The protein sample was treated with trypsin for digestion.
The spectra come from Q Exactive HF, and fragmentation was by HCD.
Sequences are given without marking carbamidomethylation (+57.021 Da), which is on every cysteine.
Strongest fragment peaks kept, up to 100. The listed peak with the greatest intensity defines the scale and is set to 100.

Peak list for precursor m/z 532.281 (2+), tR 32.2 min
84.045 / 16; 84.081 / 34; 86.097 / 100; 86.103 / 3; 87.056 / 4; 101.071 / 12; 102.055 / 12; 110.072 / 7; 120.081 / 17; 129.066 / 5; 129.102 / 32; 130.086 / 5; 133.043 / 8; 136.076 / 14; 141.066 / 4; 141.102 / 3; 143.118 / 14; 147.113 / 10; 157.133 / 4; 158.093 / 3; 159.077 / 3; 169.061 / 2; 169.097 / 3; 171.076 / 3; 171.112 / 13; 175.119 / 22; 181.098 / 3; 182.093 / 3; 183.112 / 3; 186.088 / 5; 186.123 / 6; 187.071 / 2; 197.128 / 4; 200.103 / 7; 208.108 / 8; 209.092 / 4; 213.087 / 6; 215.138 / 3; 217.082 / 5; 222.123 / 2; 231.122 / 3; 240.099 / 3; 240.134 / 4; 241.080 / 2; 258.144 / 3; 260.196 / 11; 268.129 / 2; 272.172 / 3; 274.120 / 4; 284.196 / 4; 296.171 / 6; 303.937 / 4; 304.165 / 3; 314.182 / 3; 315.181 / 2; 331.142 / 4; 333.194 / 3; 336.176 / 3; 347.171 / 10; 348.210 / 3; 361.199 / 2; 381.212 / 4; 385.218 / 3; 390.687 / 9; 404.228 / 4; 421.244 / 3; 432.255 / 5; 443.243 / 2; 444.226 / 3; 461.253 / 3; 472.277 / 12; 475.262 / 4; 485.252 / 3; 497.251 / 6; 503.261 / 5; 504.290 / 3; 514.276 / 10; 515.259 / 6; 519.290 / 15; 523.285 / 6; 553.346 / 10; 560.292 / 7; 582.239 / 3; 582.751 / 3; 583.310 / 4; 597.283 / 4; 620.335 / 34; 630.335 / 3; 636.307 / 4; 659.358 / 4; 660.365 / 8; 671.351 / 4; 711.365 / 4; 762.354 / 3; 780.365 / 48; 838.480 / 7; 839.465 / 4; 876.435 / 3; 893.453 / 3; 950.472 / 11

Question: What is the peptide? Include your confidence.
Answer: LGICTSSAVR (0.99)

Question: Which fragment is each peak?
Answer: 175.119 is y1, 432.255 is y4, 519.290 is y5, 620.335 is y6, 780.365 is y7, 390.687 is y7++, 893.453 is y8, 950.472 is y9, 171.112 is b2, 284.196 is b3, 444.226 is b4, 158.093 is y1-NH3, 762.354 is y7-H2O, 143.118 is a2, 240.134 is int(SAV-H2O), 258.144 is int(SAV), 331.142 is int(GIC), 86.097 is Imm-L/I, 133.043 is Imm-C(cam)